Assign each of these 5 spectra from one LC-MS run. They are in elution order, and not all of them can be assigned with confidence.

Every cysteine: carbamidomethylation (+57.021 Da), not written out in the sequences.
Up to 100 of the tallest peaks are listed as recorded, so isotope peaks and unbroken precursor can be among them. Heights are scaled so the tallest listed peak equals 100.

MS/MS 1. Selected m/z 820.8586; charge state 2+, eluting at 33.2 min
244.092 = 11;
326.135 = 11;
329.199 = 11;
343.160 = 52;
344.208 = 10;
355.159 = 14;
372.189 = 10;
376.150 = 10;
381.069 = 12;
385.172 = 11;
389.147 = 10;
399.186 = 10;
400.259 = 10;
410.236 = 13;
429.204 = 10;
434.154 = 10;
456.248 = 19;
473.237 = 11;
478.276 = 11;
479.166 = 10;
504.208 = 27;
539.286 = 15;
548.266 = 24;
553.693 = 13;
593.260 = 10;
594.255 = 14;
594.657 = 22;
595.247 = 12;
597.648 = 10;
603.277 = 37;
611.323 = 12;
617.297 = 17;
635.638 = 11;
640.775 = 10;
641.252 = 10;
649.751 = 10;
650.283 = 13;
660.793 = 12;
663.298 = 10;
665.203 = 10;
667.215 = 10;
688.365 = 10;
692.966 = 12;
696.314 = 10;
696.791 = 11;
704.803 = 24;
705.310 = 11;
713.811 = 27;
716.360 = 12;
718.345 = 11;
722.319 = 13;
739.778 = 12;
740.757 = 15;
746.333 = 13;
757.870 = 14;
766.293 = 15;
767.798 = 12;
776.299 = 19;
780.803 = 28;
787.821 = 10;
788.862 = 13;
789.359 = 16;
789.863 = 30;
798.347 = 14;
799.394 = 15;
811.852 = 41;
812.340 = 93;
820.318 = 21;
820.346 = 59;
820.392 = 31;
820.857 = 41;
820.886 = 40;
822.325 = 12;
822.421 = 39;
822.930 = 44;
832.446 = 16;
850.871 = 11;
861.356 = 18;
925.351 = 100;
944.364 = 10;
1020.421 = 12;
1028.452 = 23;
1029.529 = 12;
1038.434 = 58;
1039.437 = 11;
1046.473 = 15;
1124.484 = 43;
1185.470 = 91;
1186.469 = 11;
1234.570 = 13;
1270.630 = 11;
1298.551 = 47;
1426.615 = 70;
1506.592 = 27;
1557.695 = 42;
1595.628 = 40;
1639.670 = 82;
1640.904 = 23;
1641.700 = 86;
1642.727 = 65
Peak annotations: b3-NH3 = 326.135 | b3 = 343.160 | y3-H2O = 372.189 | int(M[Oxidation]LD) = 376.150 | b4 = 456.248 | y4-H2O = 473.237 | int(DQLM[Oxidation]) = 504.208 | y5 = 548.266 | b5 = 603.277 | y11-H2O++ = 640.775 | y6 = 663.298 | a6 = 688.365 | y12-H2O++ = 704.803 | y12-H2O++ iso1 = 705.310 | y12++ = 713.811 | b6 = 716.360 | y7-CH4SO = 746.333 | parent-CH4SO++ = 788.862 | parent-CH4SO++ iso1 = 789.359 | parent-CH4SO++ iso2 = 789.863 | parent-H2O++ = 811.852 | parent-NH3++ = 812.340 | parent++ = 820.857 | y8-CH4SO = 861.356 | y8 = 925.351 | y9-H2O = 1020.421 | y9 = 1038.434 | y9 iso1 = 1039.437 | y10 = 1185.470 | y10 iso1 = 1186.469 | y11 = 1298.551 | y12 = 1426.615
What it could be:
1) VDQLM[Oxidation]LDM[Oxidation]DGTENK (almost certain, 99%)
Mods: oxidation on M5 and oxidation on M8
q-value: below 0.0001
Measured neutral mass: 1639.703 Da

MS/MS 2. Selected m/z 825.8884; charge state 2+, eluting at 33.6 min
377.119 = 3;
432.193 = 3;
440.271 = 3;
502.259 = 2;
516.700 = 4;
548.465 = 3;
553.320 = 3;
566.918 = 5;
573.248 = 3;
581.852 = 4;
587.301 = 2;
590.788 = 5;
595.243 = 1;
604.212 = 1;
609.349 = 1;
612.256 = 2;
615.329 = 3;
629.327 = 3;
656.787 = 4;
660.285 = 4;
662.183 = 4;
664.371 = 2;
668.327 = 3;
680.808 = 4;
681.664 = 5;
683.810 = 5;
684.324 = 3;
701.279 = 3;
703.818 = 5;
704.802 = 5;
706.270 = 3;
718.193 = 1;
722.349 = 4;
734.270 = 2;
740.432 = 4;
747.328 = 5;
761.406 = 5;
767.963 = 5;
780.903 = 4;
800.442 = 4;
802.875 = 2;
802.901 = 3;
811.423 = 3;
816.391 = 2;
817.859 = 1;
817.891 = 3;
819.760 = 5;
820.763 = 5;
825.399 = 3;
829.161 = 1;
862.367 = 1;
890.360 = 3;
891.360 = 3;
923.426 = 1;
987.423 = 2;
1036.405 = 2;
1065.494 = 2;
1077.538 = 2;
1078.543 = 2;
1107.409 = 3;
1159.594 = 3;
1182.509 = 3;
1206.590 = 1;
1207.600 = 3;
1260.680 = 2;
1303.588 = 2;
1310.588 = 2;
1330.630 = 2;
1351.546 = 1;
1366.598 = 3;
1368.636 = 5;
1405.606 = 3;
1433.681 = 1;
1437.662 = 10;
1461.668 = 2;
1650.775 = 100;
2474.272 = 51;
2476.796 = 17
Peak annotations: y6 = 664.371 | y11++ = 683.810 | b7 = 734.270 | y7 = 761.406 | a8 = 862.367 | b8 = 890.360 | b8 iso1 = 891.360 | b9 = 987.423 | y9 = 1077.538 | y9 iso1 = 1078.543 | y10 = 1206.590 | y11 = 1366.598 | y12 = 1437.662 | parent = 1650.775
What it could be:
1) GGVACECRPGFELAK (highly likely, 90%)
Mods: only the fixed ones
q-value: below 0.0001
Measured neutral mass: 1649.762 Da

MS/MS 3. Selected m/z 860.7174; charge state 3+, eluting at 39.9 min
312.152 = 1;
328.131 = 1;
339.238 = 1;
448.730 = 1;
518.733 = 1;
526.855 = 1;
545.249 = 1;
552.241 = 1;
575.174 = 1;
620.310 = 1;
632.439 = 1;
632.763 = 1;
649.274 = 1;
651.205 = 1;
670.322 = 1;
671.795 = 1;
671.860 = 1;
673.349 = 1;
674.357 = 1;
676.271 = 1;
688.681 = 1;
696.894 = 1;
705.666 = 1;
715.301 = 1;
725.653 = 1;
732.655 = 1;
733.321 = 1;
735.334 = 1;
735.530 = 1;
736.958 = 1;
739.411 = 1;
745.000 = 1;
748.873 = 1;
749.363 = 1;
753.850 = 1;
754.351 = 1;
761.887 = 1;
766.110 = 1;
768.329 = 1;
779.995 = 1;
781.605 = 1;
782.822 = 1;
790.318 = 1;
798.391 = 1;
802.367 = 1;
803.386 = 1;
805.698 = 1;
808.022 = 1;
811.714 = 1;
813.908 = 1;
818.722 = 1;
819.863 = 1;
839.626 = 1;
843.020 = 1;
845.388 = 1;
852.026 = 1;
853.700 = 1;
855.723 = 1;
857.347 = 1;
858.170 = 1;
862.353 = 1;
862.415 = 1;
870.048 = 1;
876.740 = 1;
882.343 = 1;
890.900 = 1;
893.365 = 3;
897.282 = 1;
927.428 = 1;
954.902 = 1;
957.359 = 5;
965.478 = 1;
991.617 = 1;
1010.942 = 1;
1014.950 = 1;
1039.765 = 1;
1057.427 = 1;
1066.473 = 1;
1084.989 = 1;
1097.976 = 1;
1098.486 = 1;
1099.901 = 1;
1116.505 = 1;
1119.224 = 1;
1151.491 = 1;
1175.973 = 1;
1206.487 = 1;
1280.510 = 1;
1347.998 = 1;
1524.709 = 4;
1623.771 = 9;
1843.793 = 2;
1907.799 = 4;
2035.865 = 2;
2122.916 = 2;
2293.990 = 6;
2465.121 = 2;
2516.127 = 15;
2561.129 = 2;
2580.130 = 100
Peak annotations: b6 = 545.249 | y5-CH4SO = 649.274 | b7 = 673.349 | b15-H2O++ = 753.850 | b15-NH3++ = 754.351 | b16-H2O++ = 803.386 | y7-CH4SO = 893.365 | y7 = 957.359 | y10 = 1280.510 | b15 = 1524.709 | b16 = 1623.771 | y16-CH4SO = 1843.793 | y16 = 1907.799 | y17 = 2035.865 | y18 = 2122.916 | y22 = 2465.121 | parent = 2580.130
What it could be:
1) DGITASKPEGTGWSHVPM[Oxidation]CM[Oxidation]QMK (less likely, 30%)
2) DGITASKPEGTGWSHVPM[Oxidation]CMQM[Oxidation]K (less likely, 30%)
3) DGITASKPEGTGWSHVPMCM[Oxidation]QM[Oxidation]K (less likely, 25%)
Measured neutral mass: 2579.130 Da

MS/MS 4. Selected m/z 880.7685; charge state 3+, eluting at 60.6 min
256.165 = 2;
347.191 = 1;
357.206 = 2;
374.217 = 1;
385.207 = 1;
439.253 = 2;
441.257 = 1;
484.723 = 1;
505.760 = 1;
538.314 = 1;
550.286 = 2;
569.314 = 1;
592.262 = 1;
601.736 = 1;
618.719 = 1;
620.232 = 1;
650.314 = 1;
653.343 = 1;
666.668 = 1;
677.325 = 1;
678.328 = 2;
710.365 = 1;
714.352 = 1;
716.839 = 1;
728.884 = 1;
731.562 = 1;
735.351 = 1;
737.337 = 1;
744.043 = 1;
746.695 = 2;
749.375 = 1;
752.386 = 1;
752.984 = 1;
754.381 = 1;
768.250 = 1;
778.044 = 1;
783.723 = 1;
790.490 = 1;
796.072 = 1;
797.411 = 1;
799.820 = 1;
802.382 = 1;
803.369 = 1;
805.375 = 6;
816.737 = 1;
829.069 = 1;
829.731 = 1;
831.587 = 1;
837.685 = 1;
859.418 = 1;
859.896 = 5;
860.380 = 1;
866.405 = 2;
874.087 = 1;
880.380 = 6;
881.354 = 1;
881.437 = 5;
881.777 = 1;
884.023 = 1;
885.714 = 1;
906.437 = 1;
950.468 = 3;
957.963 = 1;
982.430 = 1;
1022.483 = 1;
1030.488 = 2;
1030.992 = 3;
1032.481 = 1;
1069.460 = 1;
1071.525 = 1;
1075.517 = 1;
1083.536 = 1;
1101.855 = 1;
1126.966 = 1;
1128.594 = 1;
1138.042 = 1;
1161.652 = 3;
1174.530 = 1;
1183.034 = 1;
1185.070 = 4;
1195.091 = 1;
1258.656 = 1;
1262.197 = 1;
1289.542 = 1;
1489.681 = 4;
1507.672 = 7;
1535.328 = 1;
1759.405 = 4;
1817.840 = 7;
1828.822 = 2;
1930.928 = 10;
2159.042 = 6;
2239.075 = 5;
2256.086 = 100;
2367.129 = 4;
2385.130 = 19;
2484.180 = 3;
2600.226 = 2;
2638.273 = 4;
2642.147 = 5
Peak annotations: b3 = 256.165 | b4 = 385.207 | int(PVEL) = 439.253 | y11-H2O++ = 650.314 | b7 = 710.365 | y12++ = 716.839 | y14++ = 802.382 | y15++ = 859.896 | y18++ = 1030.488 | y18++ iso1 = 1030.992 | y9-NH3 = 1071.525 | b20-NH3++ = 1075.517 | y13 = 1489.681 | y16 = 1817.840 | y17 = 1930.928 | y19 = 2159.042 | y20-NH3 = 2239.075 | y20 = 2256.086 | y21-H2O = 2367.129 | y21 = 2385.130 | y22 = 2484.180
What it could be:
1) GVVEPVELVDNGDQTHTVNYTPTR (highly likely, 90%)
Mods: none
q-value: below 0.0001
Measured neutral mass: 2639.284 Da

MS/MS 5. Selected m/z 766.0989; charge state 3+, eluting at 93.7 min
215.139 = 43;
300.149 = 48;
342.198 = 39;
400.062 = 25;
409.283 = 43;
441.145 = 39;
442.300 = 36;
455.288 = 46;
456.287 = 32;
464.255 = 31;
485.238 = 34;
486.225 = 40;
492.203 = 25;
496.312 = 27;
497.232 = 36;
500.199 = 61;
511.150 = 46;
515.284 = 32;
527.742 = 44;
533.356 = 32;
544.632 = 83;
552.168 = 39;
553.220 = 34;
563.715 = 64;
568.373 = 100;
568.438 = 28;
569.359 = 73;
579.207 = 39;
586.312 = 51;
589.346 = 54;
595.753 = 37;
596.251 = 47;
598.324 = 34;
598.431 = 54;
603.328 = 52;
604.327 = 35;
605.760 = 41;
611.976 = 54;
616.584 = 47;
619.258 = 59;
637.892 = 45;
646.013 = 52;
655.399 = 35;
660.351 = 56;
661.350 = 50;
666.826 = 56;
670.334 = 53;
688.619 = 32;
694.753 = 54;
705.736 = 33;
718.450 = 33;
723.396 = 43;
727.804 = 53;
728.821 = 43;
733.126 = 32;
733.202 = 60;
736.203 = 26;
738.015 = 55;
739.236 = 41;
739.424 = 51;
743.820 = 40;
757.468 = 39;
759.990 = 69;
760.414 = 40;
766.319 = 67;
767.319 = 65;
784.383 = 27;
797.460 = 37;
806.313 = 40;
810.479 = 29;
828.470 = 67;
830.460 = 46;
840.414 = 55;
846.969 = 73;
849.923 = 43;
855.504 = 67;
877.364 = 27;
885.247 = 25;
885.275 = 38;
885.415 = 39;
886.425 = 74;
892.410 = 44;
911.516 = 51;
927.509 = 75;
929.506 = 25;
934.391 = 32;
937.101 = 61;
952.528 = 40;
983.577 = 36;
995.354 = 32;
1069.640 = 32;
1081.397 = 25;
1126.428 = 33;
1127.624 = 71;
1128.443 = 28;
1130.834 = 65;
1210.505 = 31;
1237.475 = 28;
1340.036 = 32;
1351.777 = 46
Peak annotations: a2 = 215.139 | b3 = 342.198 | b4 = 455.288 | y9++ = 464.255 | b5 = 568.373 | y5-NH3 = 586.312 | y5 = 603.328 | y5 iso1 = 604.327 | b6 = 655.399 | y6 = 660.351 | parent-NH3+++ = 760.414 | y8 = 830.460 | b8 = 855.504 | y9 = 927.509 | b9-NH3 = 952.528 | y11 = 1127.624 | b13-H2O = 1351.777
What it could be:
1) ELVLLSVTNTVVTPAVGPMISR (highly likely, 90%)
Mods: none
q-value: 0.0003
Measured neutral mass: 2295.275 Da

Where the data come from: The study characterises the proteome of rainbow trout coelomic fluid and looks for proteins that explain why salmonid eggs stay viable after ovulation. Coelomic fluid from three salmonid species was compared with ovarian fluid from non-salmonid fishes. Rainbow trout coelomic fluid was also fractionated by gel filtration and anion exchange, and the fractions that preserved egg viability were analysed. Digestion was done with trypsin. Measurements were performed with timsTOF Pro as the instrument.